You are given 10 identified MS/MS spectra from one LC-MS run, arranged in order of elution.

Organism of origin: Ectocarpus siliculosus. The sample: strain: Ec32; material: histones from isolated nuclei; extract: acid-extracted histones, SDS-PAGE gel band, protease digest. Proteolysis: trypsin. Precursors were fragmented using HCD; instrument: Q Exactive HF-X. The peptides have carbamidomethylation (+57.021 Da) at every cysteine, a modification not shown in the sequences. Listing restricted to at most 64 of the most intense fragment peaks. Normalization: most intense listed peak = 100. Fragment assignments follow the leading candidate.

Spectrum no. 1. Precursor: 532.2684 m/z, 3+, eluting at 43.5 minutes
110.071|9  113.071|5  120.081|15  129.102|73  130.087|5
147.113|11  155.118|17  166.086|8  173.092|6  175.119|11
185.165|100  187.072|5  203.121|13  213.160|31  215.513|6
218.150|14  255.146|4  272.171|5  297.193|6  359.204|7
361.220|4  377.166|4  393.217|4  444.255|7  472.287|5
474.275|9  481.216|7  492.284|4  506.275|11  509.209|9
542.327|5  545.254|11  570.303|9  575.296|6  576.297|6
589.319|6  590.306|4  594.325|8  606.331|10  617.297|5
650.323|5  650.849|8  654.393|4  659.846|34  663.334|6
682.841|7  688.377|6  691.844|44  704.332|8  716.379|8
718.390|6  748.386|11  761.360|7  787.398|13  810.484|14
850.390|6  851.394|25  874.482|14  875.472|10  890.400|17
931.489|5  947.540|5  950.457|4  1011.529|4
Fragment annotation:
- y1 +K, 147.113
- y3 +M(+15.99)V, 393.217
- y4 +V, 492.284
- y5 +N, 606.331
- b5, 589.319
- b6 +D, 704.332
- b7 +G, 761.360
- b8 +E, 890.400
- y1-H2O, 129.102
- y1-NH3, 130.087
- y4-H2O, 474.275
- y5-CH4SO, 542.327
- y6-NH3, 688.377
- imm. F, 120.081
Best match: VDRFADGEVNVM(+15.99)VK
Estimated confidence: fairly high, 90%
Could also be: none close
Modifications: oxidation on M12
Theoretical neutral mass: 1593.7821 Da
Error: +0.8 ppm
Matched intensity: 24%
Likely interfering peptide: VLGGEGAHGVM(+15.99)VLSPR, charge 3, m/z 532.28; its peaks: y1 175.119, b2 213.160, y2 272.171, y3 359.204, y4 472.287, y6 718.390, y8 874.482

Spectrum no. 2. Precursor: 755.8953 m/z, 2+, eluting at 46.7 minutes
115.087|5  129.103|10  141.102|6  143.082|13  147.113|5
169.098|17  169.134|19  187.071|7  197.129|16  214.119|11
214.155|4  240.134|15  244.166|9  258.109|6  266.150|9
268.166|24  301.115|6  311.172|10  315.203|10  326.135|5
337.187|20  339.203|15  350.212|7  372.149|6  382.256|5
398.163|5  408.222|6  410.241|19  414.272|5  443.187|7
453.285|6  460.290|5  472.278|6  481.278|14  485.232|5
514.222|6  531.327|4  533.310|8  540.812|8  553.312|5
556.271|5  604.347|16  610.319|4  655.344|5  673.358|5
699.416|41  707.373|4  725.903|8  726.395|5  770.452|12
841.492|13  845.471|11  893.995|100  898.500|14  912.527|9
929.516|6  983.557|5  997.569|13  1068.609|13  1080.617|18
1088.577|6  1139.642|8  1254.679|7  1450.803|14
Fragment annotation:
- y1 +K, 147.113
- y2 +P, 244.166
- y3 +A, 315.203
- y4 +V, 414.272
- y9, 898.500
- y10 +V, 997.569
- y11 +A, 1068.609
- y12 +A, 1139.642
- b4, 301.115
- b5 +A, 372.149
- b6 +A, 443.187
- b7 +A, 514.222
- y1-H2O, 129.103
Best match: GGGEAAAVDAQAVVAPK
Estimated confidence: fairly high, 90%
Could also be: none close
Modifications: none
Theoretical neutral mass: 1509.7787 Da
Error: -1.8 ppm
Matched intensity: 16%
Likely interfering peptide: AAAPVAPPAAPVSSPAAAAPAAGAGKK, charge 3, m/z 756.42; its peaks: b2 143.082, b3 214.119, b4 311.172, b5 410.241, y5 460.290, b6 481.278, y6 531.327, y8 699.416, y9 770.452, y10 841.492, y11 912.527, y13 1080.617, y15 1254.679, y17 1450.803

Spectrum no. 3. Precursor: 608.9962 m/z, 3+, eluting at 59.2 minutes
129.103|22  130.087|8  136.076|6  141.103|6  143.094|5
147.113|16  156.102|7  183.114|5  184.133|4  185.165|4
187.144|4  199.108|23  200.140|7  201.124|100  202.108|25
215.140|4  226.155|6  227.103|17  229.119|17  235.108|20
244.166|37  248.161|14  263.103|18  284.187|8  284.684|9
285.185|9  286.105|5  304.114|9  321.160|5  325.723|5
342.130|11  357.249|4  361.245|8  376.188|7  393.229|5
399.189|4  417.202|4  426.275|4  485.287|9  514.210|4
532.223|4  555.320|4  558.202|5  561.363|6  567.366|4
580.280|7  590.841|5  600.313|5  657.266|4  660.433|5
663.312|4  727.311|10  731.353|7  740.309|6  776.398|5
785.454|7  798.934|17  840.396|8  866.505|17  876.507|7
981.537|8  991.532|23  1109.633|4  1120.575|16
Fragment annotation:
- y1 +K, 147.113
- y2 +P, 244.166
- y3 +L, 357.249
- y8, 866.505
- y9 +D, 981.537
- y10 +K, 1109.633
- y10^2, 555.320
- y11^2 +A, 590.841
- y15^2, 798.934
- b2 +DI, 229.119
- b5 +SDT, 532.223
- y1-H2O, 129.103
- y1-NH3, 130.087
- y2-H2O, 226.155
- b5-H2O, 514.210
- a2, 201.124
- SDT-H2O internal, 286.105
- SDT internal, 304.114
- ISDT internal, 417.202
Best match: DISDTLAKDPQANVLPK
Estimated confidence: high, 99%
Could also be: none close
Modifications: none
Theoretical neutral mass: 1823.9629 Da
Error: +2.1 ppm
Matched intensity: 43%

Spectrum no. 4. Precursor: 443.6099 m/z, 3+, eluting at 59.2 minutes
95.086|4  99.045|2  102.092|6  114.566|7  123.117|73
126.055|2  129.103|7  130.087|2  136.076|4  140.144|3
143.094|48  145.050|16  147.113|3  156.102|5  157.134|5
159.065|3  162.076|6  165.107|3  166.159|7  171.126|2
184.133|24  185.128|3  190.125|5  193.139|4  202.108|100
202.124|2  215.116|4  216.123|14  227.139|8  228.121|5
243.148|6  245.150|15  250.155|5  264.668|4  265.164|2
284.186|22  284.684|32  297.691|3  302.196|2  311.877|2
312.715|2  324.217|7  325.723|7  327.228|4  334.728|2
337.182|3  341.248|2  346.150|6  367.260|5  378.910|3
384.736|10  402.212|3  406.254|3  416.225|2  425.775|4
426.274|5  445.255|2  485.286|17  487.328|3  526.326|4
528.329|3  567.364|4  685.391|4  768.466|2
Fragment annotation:
- y1 +K, 147.113
- y5, 487.328
- b2 +IA, 185.128
- y1-H2O, 129.103
- y1-NH3, 130.087
- a2, 157.134
Best match: IAIKDSTLGGLLK
Estimated confidence: fairly high, 90%
Could also be: none close
Modifications: none
Theoretical neutral mass: 1327.8075 Da
Error: +0.3 ppm
Matched intensity: 4%

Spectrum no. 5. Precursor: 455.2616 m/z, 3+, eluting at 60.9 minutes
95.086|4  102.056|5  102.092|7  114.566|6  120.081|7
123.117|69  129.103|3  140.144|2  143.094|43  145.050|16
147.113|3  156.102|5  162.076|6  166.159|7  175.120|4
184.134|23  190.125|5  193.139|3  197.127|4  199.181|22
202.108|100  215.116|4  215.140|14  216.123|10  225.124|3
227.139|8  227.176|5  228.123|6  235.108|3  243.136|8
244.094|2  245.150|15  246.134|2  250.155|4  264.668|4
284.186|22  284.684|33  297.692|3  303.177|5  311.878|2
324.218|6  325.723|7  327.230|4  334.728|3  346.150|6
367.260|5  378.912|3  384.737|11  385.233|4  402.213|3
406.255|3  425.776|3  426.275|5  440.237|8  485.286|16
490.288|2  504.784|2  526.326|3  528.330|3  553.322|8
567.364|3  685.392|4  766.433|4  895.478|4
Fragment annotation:
- y1 +R, 175.120
- y2 +Q, 303.177
- y3 +H, 440.237
- y4 +L, 553.322
- y6 +NV, 766.433
- y7 +E, 895.478
- y8^2 +L, 504.784
- b2 +LL, 227.176
- a2, 199.181
- imm. E, 102.056
Best match: LLELENVLHQR
Estimated confidence: fairly high, 90%
Could also be: none close
Modifications: none
Theoretical neutral mass: 1362.7619 Da
Error: +0.7 ppm
Matched intensity: 11%

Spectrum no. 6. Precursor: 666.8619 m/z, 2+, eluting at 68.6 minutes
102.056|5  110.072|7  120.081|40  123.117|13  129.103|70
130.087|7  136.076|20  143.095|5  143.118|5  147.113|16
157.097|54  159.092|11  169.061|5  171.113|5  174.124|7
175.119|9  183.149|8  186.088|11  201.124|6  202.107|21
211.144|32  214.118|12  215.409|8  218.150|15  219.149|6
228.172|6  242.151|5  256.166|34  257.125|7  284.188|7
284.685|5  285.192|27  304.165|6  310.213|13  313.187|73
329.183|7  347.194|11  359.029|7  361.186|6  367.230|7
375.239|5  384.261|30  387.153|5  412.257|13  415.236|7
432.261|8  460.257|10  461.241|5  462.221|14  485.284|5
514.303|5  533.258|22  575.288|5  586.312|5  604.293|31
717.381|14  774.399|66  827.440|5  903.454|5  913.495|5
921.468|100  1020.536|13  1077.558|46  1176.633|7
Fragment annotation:
- y1 +K, 147.113
- y2 +A, 218.150
- y3 +E, 347.194
- y4 +D, 462.221
- y5 +A, 533.258
- y6 +A, 604.293
- y7 +L, 717.381
- y8 +G, 774.399
- y9 +F, 921.468
- y9^2, 461.241
- y10 +V, 1020.536
- y11 +G, 1077.558
- y12 +V, 1176.633
- b2 +GV, 157.097
- b3 +V, 256.166
- b4 +G, 313.187
- b5 +V, 412.257
- y1-NH3, 130.087
- y2-NH3, 201.124
- y3-H2O, 329.183
- y9-H2O, 903.454
- a2, 129.103
- a3, 228.172
- a4, 285.192
- a5, 384.261
- GL-CO internal, 143.118
- GL internal, 171.113
- GLA internal, 242.151
- GVF internal, 304.165
- GVFG internal, 361.186
- AADE internal, 387.153
- imm. E, 102.056
- imm. F, 120.081
Best match: GVVGVFGLAADEAK
Estimated confidence: high, 99%
Could also be: none close
Modifications: none
Theoretical neutral mass: 1331.7085 Da
Error: +0.5 ppm
Matched intensity: 73%

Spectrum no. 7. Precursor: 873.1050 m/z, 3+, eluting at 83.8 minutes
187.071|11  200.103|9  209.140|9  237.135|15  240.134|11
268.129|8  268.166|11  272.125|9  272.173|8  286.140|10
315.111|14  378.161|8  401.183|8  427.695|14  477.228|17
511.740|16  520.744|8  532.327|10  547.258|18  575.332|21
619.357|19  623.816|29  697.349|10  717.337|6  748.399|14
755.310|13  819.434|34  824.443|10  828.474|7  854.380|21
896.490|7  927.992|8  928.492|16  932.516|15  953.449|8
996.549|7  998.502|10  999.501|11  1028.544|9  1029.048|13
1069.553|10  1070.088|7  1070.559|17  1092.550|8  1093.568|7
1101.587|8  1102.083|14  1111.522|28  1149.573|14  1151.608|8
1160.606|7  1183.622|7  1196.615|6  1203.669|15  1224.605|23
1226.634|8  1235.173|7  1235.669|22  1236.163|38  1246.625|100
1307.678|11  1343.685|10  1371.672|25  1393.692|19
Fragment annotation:
- y4, 532.327
- y5 +S, 619.357
- y6 +E, 748.399
- y7 +A, 819.434
- y8 +I, 932.516
- y9 +C, 1092.550
- y10 +G, 1149.573
- y11 +P, 1246.625
- y11^2, 623.816
- y12 +F, 1393.692
- y12^2, 697.349
- b7, 755.310
- b7^2, 378.161
- b8 +V, 854.380
- b8^2, 427.695
- b9 +V, 953.449
- b9^2, 477.228
- b10^2 +S, 520.744
- b11 +A, 1111.522
- b12 +L, 1224.605
- b13 +F, 1371.672
- b10-H2O^2, 511.740
- b11-H2O^2, 547.258
- b12-CH4SO, 1160.606
- b13-CH4SO, 1307.678
- a12, 1196.615
- a13, 1343.685
- PGC internal, 315.111
Best match: RYSSGGM(+15.99)VVSALFPGCIAESPLFR
Estimated confidence: high, 99%
Could also be: none close
Modifications: oxidation on M7
Theoretical neutral mass: 2616.2829 Da
Error: +3.9 ppm
Matched intensity: 56%

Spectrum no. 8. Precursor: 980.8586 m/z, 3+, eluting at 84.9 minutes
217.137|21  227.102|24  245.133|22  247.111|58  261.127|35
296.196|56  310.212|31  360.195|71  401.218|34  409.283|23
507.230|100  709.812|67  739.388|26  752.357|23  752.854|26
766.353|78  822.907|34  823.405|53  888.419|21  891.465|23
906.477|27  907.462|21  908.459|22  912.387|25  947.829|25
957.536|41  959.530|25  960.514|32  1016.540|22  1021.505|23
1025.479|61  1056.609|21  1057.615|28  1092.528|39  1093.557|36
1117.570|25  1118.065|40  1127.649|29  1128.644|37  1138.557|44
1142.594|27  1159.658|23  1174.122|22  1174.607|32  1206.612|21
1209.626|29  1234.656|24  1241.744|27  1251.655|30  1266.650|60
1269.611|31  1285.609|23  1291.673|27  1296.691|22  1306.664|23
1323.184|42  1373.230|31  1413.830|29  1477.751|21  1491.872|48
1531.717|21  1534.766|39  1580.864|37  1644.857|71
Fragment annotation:
- y7, 906.477
- y8 +D, 1021.505
- y9 +A, 1092.528
- y11 +TL, 1306.664
- y14 +PLQ, 1644.857
- y15^2 +H, 891.465
- y17^2 +LH, 1016.540
- y19^2 +SD, 1117.570
- y20^2 +L, 1174.122
- y21^2 +A, 1209.626
- y22^2 +N, 1266.650
- y23^2 +I, 1323.184
- b3 +VPV, 296.196
- b4 +I, 409.283
- b11, 1159.658
- b12 +H, 1296.691
- y14-CH4SO, 1580.864
- y22-CH4SO^2, 1234.656
- prec-CH4SO^3, 959.530
- PVI internal, 310.212
- y19^2+i, 1118.065
Best match: VPVINALSDLHHPLQTLADLM(+15.99)TIQER
Estimated confidence: fairly high, 90%
Could also be: none close
Modifications: oxidation on M21
Theoretical neutral mass: 2939.5539 Da
Error: +0.0 ppm
Matched intensity: 31%

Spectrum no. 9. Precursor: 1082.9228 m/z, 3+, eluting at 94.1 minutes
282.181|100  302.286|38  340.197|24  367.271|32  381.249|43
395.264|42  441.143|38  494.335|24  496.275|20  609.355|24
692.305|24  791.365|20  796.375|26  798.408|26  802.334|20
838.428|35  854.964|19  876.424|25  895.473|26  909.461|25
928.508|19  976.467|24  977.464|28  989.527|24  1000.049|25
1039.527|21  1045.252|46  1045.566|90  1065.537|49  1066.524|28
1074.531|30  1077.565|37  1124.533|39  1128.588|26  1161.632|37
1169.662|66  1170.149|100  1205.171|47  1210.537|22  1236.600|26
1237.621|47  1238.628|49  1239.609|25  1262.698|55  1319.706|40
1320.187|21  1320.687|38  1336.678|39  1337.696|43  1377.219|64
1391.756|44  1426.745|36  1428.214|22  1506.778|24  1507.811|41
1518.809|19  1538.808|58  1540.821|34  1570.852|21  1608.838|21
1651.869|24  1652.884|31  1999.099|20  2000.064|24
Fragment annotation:
- y11, 1262.698
- y12 +E, 1391.756
- y13 +F, 1538.808
- y17, 1999.099
- y17^2, 1000.049
- y21^2, 1169.662
- y22^2 +A, 1205.171
- y24^2 +ND, 1319.706
- y25^2 +D, 1377.219
- y26^2 +V, 1426.745
- y28^2 +AL, 1518.809
- b3 +IPA, 282.181
- b4 +L, 395.264
- b5 +V, 494.335
- b6 +D, 609.355
- b8 +ND, 838.428
- b9 +A, 909.461
- b17^2, 854.964
- b18^2 +F, 928.508
- a4, 367.271
- PGGK internal, 340.197
- PALV internal, 381.249
- PALVD internal, 496.275
Best match: IPALVDNDAPGGKPLHLFETGNILLYLAER
Estimated confidence: fairly high, 90%
Could also be: none close
Modifications: none
Theoretical neutral mass: 3245.7448 Da
Error: +0.5 ppm
Matched intensity: 39%

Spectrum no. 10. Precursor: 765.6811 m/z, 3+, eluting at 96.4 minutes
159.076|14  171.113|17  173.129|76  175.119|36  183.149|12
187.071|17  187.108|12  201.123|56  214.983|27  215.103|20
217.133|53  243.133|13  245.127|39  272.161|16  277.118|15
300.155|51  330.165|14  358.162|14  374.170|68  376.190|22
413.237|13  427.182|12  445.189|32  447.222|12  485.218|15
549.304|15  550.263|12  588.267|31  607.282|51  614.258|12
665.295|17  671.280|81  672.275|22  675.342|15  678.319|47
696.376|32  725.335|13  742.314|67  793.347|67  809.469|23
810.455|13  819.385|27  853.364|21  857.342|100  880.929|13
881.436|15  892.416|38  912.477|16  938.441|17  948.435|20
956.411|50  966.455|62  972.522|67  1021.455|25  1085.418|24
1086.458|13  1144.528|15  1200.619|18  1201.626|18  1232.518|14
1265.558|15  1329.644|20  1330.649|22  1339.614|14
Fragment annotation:
- y1 +R, 175.119
- y3 +M(+15.99)Y, 485.218
- y4 +E, 614.258
- y5 +G, 671.280
- y6 +A, 742.314
- y7 +D, 857.342
- y8 +V, 956.411
- y10 +FE, 1232.518
- y11^2 +P, 665.295
- b2 +IG, 171.113
- b3 +E, 300.155
- b4 +L, 413.237
- b6 +FD, 675.342
- b8 +SG, 819.385
- b9 +F, 966.455
- b12 +PFE, 1339.614
- y4-CH4SO, 550.263
- y5-CH4SO, 607.282
- y6-CH4SO, 678.319
- y7-CH4SO, 793.347
- y8-CH4SO, 892.416
- y9-CH4SO, 1021.455
- b9-H2O, 948.435
- a3, 272.161
- PFE internal, 374.170
- GELF internal, 447.222
- PFEVD internal, 588.267
Best match: IGELFDSGFPFEVDAGEM(+15.99)YR
Estimated confidence: high, 99%
Could also be: none close
Modifications: oxidation on M18
Theoretical neutral mass: 2294.0202 Da
Error: +0.6 ppm
Matched intensity: 53%
Likely interfering peptide: SLEDIYLFSMAIK, charge 2, m/z 765.40; its peaks: b2 201.123, b3 330.165, b4 445.189, y5 549.304, y6 696.376, y8 972.522